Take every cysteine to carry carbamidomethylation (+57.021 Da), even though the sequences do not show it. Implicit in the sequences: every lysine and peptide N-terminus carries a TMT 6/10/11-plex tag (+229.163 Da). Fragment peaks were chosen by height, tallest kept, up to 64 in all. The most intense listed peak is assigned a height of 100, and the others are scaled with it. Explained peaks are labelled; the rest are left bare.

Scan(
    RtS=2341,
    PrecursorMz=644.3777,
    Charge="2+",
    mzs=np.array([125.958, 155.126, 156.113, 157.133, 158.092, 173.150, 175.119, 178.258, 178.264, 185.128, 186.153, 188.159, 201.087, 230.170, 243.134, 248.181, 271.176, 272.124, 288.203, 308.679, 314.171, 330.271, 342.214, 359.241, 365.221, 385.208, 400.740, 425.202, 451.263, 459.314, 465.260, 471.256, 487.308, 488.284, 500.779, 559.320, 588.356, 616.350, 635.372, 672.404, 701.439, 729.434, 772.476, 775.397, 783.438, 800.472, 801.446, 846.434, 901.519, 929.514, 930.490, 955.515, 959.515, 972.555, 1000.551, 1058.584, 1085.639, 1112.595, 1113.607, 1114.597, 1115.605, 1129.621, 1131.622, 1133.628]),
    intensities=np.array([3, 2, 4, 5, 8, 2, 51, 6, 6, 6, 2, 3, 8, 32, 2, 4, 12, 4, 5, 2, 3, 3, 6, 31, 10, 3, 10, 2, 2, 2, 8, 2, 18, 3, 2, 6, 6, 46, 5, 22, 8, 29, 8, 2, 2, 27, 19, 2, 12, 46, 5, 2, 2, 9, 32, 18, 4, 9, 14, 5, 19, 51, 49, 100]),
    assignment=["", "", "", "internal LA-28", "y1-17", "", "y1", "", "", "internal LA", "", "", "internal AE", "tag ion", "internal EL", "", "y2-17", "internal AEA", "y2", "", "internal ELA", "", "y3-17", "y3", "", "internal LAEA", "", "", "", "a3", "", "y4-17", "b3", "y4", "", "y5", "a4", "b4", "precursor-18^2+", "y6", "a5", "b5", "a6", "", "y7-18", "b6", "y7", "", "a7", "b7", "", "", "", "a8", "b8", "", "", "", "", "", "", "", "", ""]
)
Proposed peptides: {"AVSELAEALR": "very strong"}
Modifications: only the fixed ones | Share of listed intensity explained: 58% | Bond coverage: 7 of 9 | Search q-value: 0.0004

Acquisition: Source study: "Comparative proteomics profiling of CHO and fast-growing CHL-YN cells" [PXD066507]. This sample is of Cricetulus griseus origin. Sample details: tmt channels: CHO-K1-IgG cells, CHL-YN-IgG cells, lung tissue (triplicates); fraction: 23. Protease for the digest: trypsin. Instrument and fragmentation method: Orbitrap Fusion Lumos, HCD.